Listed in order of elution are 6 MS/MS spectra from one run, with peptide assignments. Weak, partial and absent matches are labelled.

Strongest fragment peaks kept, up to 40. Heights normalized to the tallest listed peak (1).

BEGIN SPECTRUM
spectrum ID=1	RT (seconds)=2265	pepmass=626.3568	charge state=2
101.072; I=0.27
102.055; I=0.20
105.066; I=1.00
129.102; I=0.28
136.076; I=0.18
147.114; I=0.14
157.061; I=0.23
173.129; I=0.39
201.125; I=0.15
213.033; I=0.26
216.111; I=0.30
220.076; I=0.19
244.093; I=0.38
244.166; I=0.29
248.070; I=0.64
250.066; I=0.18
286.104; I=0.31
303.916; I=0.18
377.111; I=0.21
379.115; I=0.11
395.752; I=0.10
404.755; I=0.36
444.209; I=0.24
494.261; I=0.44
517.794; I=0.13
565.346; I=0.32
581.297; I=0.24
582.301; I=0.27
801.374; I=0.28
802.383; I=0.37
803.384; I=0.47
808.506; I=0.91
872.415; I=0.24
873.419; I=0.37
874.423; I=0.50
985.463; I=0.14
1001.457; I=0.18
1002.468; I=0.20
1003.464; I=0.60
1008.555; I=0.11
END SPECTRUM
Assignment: SLQDPPNKKPK (tentative)
Neutral mass: 1250.699 Da
Peak labels:
147.11  y1
244.17  y2
808.51  y7
404.76  y7++
201.13  b2
444.21  b4
1008.56  b9
129.10  y1-H2O
517.79  y9-NH3++
173.13  a2
565.35  int. PPNKK
101.07  Imm-Q

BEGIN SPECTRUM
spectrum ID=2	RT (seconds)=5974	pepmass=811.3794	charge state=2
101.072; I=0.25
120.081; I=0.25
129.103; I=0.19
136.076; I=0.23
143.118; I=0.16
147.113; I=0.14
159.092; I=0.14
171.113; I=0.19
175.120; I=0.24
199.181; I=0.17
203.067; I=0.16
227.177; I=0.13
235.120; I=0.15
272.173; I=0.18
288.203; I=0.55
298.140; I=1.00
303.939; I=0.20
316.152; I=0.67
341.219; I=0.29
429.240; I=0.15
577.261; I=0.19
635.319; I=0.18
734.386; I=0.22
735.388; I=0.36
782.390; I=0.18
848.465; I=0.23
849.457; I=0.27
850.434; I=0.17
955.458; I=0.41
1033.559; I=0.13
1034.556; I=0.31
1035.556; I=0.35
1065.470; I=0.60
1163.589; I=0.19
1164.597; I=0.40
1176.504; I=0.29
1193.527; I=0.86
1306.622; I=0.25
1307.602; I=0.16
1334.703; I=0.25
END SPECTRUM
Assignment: DSLLQD[Dehydrated]GEFTMDLR (tentative) or DSLLQDGE[Dehydrated]FTMDLR (speculative)
Same sequence; the site is what is uncertain.
Neutral mass: 1620.744 Da
Peak labels, assuming the first:
175.12  y1
288.20  y2
635.32  y5
782.39  y6
1065.47  y9
1193.53  y10
1306.62  y11
203.07  b2
316.15  b3
429.24  b4
1176.50  y10-NH3
298.14  b3-H2O
199.18  int. LL-CO
227.18  int. LL
101.07  Imm-Q
120.08  Imm-F

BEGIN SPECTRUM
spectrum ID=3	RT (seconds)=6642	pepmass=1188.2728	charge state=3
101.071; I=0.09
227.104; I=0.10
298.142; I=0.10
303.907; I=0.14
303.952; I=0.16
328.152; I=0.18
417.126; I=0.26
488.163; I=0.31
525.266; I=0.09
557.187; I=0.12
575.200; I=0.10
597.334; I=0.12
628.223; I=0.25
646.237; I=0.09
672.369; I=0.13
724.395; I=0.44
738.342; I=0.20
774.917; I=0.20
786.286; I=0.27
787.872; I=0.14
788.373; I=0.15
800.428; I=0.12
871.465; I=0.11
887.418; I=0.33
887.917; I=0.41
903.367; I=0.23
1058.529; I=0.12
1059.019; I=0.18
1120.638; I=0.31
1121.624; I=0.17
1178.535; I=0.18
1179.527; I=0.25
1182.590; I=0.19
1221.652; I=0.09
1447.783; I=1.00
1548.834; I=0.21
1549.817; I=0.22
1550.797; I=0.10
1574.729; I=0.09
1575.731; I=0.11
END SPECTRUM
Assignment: C[Pyro-carbamidomethyl]C[Carbamidomethyl]LASASAVKFPEAVQAAGLTPETPAEILALEHK (tentative)
Neutral mass: 3561.797 Da
Peak labels:
597.33  y5
1120.64  y10
1447.78  y13
724.40  y13++
1548.83  y14
774.92  y14++
417.13  b3
488.16  b4
575.20  b5
646.24  b6
903.37  b9
1178.54  b11
738.34  b14++
1574.73  b15
787.87  b15++
887.42  b17++
1058.53  b21++
557.19  b5-H2O
628.22  b6-H2O
786.29  b8-H2O
1182.59  precursor-NH3+++
227.10  int. PE
298.14  int. PEA
328.15  int. TPE
525.27  int. PEAVQ
101.07  Imm-Q
788.37  b15++ 13C
887.92  b17++ 13C
1575.73  b15 13C

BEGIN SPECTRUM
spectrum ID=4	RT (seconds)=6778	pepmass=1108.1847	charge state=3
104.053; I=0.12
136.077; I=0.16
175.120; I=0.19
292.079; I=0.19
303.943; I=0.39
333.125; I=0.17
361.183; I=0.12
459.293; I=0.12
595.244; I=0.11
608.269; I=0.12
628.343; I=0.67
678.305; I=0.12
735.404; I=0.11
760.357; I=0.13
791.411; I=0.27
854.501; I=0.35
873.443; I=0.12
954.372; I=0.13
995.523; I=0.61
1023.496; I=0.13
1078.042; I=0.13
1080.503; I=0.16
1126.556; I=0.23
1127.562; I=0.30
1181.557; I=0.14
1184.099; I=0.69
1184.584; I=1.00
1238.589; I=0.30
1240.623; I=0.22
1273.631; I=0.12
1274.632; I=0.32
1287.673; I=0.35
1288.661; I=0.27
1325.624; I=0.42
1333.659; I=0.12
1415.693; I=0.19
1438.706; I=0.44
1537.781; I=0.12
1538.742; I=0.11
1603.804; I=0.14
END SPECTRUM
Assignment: MC[Carbamidomethyl]SEFWLPDTFGYSAQLPQIMQGC[Carbamidomethyl]GIKR at M+2 (good)
Modifications: carbamidomethylation on C2 and carbamidomethylation on C24 | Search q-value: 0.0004 | Neutral mass: 3321.532 Da (M+2 peak) | Order taken from the database: M1-C2, S3-F5, P8-D9, T10-L17, P18-K27
Peak labels:
175.12  y1
1287.67  y11
1078.04  y19++
1184.10  y21++
1240.62  y22++
1333.66  y23++
292.08  b2
954.37  b7
1126.56  y20-H2O++
104.05  Imm-M
136.08  Imm-Y

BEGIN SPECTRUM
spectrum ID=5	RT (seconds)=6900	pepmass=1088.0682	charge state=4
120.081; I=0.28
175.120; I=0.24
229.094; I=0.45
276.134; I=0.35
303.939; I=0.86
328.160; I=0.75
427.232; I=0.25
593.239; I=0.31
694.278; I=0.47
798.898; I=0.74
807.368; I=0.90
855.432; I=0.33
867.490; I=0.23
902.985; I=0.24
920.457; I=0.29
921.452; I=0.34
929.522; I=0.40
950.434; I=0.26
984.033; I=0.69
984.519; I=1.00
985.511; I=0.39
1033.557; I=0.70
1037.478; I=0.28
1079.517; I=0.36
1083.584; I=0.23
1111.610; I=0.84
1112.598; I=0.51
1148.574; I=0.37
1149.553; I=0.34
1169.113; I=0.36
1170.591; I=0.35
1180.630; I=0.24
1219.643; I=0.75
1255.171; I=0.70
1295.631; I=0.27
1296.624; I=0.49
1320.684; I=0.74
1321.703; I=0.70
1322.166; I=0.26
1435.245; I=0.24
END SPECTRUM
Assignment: NNVVSVNKEPVAETDIMATN[Deamidated]GVVYAINTVLQPPANRPQER (good)
Modifications: deamidation on N20 | Neutral mass: 4348.244 Da | Order taken from the database: S5-E9, P10-V11, A12-D15, G21-V22, Y24-E39
Peak labels:
175.12  y1
984.03  y17++
1033.56  y18++
1111.61  y20++
1169.11  y21++
1219.64  y22++
1255.17  y23++
1320.68  y24++
229.09  b2
328.16  b3
427.23  b4
984.52  b9
1180.63  b11
798.90  b15++
855.43  b16++

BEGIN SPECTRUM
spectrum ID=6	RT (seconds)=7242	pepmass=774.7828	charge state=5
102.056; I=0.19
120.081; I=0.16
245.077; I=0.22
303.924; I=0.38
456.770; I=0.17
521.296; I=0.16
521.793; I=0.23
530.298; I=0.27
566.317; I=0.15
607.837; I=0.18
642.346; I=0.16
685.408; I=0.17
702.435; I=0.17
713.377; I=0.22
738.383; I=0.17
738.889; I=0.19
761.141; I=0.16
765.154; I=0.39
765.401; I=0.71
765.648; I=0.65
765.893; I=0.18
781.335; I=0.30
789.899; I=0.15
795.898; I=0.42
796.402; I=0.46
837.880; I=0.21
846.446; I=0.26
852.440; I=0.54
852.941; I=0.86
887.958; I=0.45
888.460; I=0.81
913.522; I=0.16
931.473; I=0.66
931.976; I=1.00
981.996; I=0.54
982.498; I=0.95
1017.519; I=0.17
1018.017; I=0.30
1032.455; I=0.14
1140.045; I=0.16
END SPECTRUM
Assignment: RKDAEQSEEETEEIFNQILQTMPDIATFSSRPK at M+2 (tentative)
Neutral mass: 3868.878 Da (M+2 peak)
Peak labels:
789.90  y14++
846.45  y15++
781.34  b13++
837.88  b14++
1032.46  b17++
102.06  Imm-E
120.08  Imm-F

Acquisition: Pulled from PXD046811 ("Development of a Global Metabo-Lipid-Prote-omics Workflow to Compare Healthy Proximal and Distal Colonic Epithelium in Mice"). This sample is of Mus musculus origin. Recorded for this sample: genotype: wild type; health: healthy. Proteins were subjected to digestion with trypsin. Fragmentation was carried out by HCD, with Q Exactive HF-X as the instrument.